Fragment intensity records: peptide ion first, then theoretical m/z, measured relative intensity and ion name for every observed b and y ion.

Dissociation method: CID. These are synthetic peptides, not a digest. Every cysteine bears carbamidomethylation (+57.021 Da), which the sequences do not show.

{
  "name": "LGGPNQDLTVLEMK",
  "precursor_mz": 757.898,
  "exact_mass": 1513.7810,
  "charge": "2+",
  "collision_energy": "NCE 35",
  "m_z": [278.153,407.196,439.230,474.757,520.280,538.786,567.289,595.808,619.348,644.334,672.845,682.315,701.356,720.396,795.400,833.480,896.447,948.507,995.516,1076.566,1108.600,1190.609,1237.642,1287.661,1368.683,1401.704],
  "h": [20,21,5,2,49,2,6,3,24,59,100,13,34,38,5,25,6,54,17,19,11,7,16,2,5,2],
  "annotation": ["y2","y3","b5","y8^2","y4","y9^2","b6","y10^2","y5","y11^2","y12^2","b7","y13^2","y6","b8","y7","b9","y8","b10","y9","b11","y10","b12","y11","b13","y13"]
}

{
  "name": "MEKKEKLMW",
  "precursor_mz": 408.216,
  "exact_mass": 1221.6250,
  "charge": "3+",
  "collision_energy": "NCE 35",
  "m_z": [205.097,261.090,323.665,336.138,387.713,389.185,417.731,444.255,449.222,481.778,509.775,517.280,546.299,577.317,706.359,887.502],
  "h": [22,6,3,3,9,11,2,5,1,18,100,2,40,2,1,2],
  "annotation": ["y1","b2","b5^2","y2","b6^2","b3","y6^2","b7^2","y3","y7^2","b8^2","b4","y8^2","y4","y5","b7"]
}

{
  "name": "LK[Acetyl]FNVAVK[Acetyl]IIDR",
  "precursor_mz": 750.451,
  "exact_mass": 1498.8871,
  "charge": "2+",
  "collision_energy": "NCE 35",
  "m_z": [284.197,290.146,358.211,403.230,407.745,431.265,516.314,535.322,545.308,605.882,608.856,644.377,663.395,686.420,693.909,715.414,785.488,814.482,856.525,955.594,984.588,1069.636,1097.672,1210.756,1216.705,1325.783],
  "h": [25,22,2,31,2,17,40,1,6,2,2,47,1,74,8,17,29,27,98,15,28,36,29,38,100,7],
  "annotation": ["b2","y2","b6^2","y3","b7^2","b3","y4","y9^2","b4","b10^2","y10^2","b5","b11^2","y5","y11^2","b6","y6","b7","y7","y8","b8","y9","b9","b10","y10","b11"]
}

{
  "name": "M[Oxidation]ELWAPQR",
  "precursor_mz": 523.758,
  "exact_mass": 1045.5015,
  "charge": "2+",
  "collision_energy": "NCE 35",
  "m_z": [175.119,277.085,390.169,400.230,471.267,576.249,647.286,657.347,770.431,872.397,899.473],
  "h": [2,28,65,64,68,35,33,100,38,5,2],
  "annotation": ["y1","b2","b3","y3","y4","b4","b5","y5","y6","b7","y7"]
}

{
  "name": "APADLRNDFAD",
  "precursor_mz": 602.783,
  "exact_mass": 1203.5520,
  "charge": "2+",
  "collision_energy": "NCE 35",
  "m_z": [205.082,240.134,352.150,355.161,369.164,425.706,427.212,468.245,483.220,500.746,518.738,536.265,567.265,581.220,624.346,737.321,738.389,850.405,853.416,965.432,1000.485,1036.469,1071.522,1133.522],
  "h": [8,3,5,11,3,1,19,5,2,100,3,98,79,3,9,14,9,22,22,18,37,26,4,1],
  "annotation": ["y2","b3","y3","b4","y6^2","y7^2","b8^2","b5","y8^2","b9^2","y9^2","b10^2","y10^2","y5","b6","y6","b7","y7","b8","y8","b9","y9","b10","y10"]
}

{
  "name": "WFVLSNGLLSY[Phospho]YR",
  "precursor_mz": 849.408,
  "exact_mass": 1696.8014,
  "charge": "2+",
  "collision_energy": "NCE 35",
  "m_z": [334.155,338.182,433.223,546.307,576.758,581.212,633.340,668.244,682.834,747.382,756.368,781.328,804.404,894.412,917.488,951.434,1030.572,1065.476,1117.604,1152.509,1265.593,1360.634,1364.661,1511.729,1523.697],
  "h": [31,10,42,12,2,35,7,81,15,8,10,68,17,14,12,45,22,44,13,100,76,7,34,2,6],
  "annotation": ["b2","y2","b3","b4","y9^2","y3","b5","y4","y11^2","b6","y12^2","y5","b7","y6","b8","y7","b9","y8","b10","y9","y10","b11","y11","y12","b12"]
}

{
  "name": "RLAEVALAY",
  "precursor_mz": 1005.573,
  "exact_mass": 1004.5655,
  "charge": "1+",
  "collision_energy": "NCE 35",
  "m_z": [341.230,470.272,536.308,569.341,640.378,665.350,736.388,753.462,824.499],
  "h": [7,53,1,16,25,2,65,48,100],
  "annotation": ["b3","b4","y5","b5","b6","y6","y7","b7","b8"]
}

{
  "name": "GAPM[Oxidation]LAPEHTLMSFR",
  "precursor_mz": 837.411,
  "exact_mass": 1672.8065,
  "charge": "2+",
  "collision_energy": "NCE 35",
  "m_z": [373.154,409.219,446.229,486.238,511.242,540.260,557.275,567.784,594.795,651.337,653.344,654.328,676.820,750.355,754.392,773.381,783.371,808.900,891.451,920.429,1020.493,1117.546,1134.561,1188.583,1265.602,1301.667,1499.702],
  "h": [2,3,1,4,1,3,16,4,4,4,2,2,2,2,3,100,9,16,3,2,2,77,7,25,3,5,1],
  "annotation": ["b4","y3","y7^2","b5","b10^2","y4","b6","b11^2","y10^2","y11^2","y5","b7","b13^2","b14^2","y6","y13^2","b8","y14^2","y7","b9","y8","y9","b11","y10","b12","y11","b14"]
}

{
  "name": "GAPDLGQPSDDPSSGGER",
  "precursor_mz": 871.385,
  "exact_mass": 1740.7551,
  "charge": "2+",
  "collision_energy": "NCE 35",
  "m_z": [341.146,361.183,418.204,454.230,505.237,511.251,552.234,592.269,616.263,639.310,644.774,689.321,701.316,736.362,758.829,804.348,807.356,823.394,842.874,919.375,938.421,1006.407,1053.448,1103.460,1231.519,1288.540,1401.624,1567.651],
  "h": [1,1,3,6,3,13,2,2,5,28,2,28,6,2,1,9,100,7,14,2,6,3,16,89,4,13,2,1],
  "annotation": ["b4","y3","y4","b5","y5","b6","y11^2","y6","y12^2","b7","y13^2","y7","y14^2","b8","y15^2","y8","y16^2","b9","y17^2","y9","b10","y10","b11","y11","y12","y13","y14","b17"]
}

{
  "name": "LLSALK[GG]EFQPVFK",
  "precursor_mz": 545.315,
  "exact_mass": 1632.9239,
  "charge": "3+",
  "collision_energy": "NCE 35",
  "m_z": [227.175,294.181,383.218,447.740,490.302,498.329,508.792,568.809,572.822,618.361,625.351,660.869,704.385,740.466,744.417,760.927,765.429],
  "h": [9,2,2,1,13,2,2,5,2,3,5,5,100,55,1,5,3],
  "annotation": ["b2","y2","y6^2","y7^2","y4","b5","b8^2","y8^2","b9^2","y5","y9^2","y10^2","y11^2","b6","b12^2","y12^2","y6"]
}

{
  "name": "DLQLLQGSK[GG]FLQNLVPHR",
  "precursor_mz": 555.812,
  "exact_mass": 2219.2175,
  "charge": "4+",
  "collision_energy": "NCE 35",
  "m_z": [205.119,229.118,312.178,326.194,357.177,368.217,409.231,432.246,455.930,470.261,484.941,488.788,503.948,508.299,546.634,562.322,583.345,584.329,621.383,622.835,664.709,679.377,683.391,702.404,711.404,726.907,735.426,743.407,755.418,768.425,800.428,819.447,855.457,856.970,875.989],
  "h": [2,12,1,1,9,1,45,2,4,8,4,3,11,10,4,7,7,47,2,100,62,2,3,6,4,2,4,4,4,1,15,3,1,6,1],
  "annotation": ["y3^2","b2","y2","y8^3","b3","y6^2","y3","y7^2","y10^3","b4","y11^3","y8^2","y12^3","y4","y13^3","y9^2","b5","y14^3","y5","b10^2","y16^3","b11^2","y10^2","y17^3","b6","y11^2","y6","b12^2","y12^2","b7","b13^2","y13^2","b8","b14^2","y14^2"]
}